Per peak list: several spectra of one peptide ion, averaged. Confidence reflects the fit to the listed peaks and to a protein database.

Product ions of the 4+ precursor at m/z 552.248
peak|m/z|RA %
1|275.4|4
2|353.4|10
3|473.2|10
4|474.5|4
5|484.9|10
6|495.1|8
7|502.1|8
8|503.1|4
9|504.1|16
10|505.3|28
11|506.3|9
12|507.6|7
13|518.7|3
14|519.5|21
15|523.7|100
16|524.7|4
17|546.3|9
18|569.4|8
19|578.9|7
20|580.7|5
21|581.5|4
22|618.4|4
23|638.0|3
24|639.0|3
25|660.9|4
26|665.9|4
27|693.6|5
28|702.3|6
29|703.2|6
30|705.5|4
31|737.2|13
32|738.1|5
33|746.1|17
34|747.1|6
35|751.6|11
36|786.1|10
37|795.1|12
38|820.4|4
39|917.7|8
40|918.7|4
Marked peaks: {"275.4": "y2", "505.3": "y4", "618.4": "y5", "705.5": "y6", "353.4": "y6^2", "580.7": "y9^2", "484.9": "y11^3", "473.2": "b4", "523.7": "b8^2", "751.6": "b11^2", "795.1": "b12^2", "737.2": "b6-18", "820.4": "b7-98", "638.0": "b10-98^2", "702.3": "b11-98^2", "746.1": "b12-98^2", "786.1": "b12-18^2", "917.7": "b15-98^2", "506.3": "y4 13C", "738.1": "b6-18 13C"}
Rank 1: NSRDDS(ph)YKYYESITEKK (0.75) or NS(ph)RDDSYKYYESITEKK (0.20)
The peaks do not settle the modification site.

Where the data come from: Organism of origin: Plasmodium falciparum. Spectra were acquired by CID fragmentation. Expect fragment mass errors of up to 0.5 m/z.